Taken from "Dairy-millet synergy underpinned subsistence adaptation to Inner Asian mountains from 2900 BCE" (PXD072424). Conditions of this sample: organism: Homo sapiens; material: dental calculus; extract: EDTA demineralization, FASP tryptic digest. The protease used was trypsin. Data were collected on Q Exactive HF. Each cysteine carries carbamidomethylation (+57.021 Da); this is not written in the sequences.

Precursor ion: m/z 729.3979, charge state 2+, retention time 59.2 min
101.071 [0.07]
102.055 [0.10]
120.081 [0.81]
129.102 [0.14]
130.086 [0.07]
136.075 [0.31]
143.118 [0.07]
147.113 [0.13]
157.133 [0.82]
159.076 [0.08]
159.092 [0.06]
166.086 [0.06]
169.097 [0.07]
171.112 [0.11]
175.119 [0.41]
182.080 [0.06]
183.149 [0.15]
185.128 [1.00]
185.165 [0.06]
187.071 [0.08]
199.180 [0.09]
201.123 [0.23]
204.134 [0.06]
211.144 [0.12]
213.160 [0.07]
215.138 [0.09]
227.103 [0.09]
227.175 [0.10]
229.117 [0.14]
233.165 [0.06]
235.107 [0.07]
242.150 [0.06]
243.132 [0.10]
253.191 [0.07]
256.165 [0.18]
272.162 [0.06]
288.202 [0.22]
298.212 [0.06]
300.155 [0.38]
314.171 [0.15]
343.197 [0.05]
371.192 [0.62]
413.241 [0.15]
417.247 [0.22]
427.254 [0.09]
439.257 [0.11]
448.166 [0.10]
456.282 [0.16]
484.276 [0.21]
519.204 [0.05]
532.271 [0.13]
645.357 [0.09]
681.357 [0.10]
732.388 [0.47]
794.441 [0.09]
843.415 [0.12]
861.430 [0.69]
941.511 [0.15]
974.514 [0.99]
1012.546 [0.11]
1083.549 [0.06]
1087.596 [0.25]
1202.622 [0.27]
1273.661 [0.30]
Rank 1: ALADILESIDELR
Match probability: 99%
Modifications: none; Molecular formula: C63H108N16O23; Theoretical neutral mass: 1456.7773 Da; Precursor mass error: +2.7 ppm; Bonds covered: 11 of 12; Observed mass: 1456.781 Da; Residues the ladder does not order: A1-L2
Peak identities:
mz,ion
185.13,b2
974.51,y8
157.13,a2
861.43,y7
371.19,b4
732.39,y6
175.12,y1
300.16,int LAD
1273.66,y11
1202.62,y10
1087.60,y9
201.12,int SI
417.25,y3
288.20,y2
484.28,b5
256.17,b3
456.28,a5
413.24,int LADI
229.12,int DI
532.27,y4
843.42,y7-H2O
102.06,imm E
227.18,int IL
243.13,int LE
215.14,int LE-CO
199.18,int IL-CO
645.36,y5
187.07,int AD
159.08,int AD-CO
343.20,a4